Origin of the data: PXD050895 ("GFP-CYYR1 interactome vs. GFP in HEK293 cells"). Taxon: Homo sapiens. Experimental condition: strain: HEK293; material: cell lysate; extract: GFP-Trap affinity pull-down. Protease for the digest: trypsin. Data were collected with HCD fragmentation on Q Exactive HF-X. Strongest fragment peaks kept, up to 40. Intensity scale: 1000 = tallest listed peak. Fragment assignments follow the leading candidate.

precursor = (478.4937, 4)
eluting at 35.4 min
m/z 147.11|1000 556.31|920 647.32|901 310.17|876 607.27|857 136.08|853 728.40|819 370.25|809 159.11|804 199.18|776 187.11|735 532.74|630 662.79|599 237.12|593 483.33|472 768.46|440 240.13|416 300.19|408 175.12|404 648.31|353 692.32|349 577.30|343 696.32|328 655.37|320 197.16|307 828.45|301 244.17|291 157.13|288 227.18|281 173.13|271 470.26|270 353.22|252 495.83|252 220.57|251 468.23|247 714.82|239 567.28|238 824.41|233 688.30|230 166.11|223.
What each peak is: 136.08 = imm(Y) | 147.11 = y1+ | 199.18 = internal LL-CO | 227.18 = internal LL | 240.13 = b2-NH3+ | 310.17 = y2+ | 353.22 = b3-NH3+ | 370.25 = b3+ | 468.23 = y7-H2O++ | 483.33 = b4+ | 532.74 = y8-H2O++ | 567.28 = y4+ | 607.27 = y9++ | 662.79 = y10-NH3++ | 696.32 = y5+ | 714.82 = y11++ | 824.41 = y6+
Call: KQLLSQMEEKEEQYK
Estimated probability: 99%
Calculated monoisotopic mass: 1909.9455 Da | Precursor mass error: +0.1 ppm | Cleavages seen: 8 of 14 | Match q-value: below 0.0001 | Taxon: Homo sapiens | Precursor neutral mass: 1909.946 Da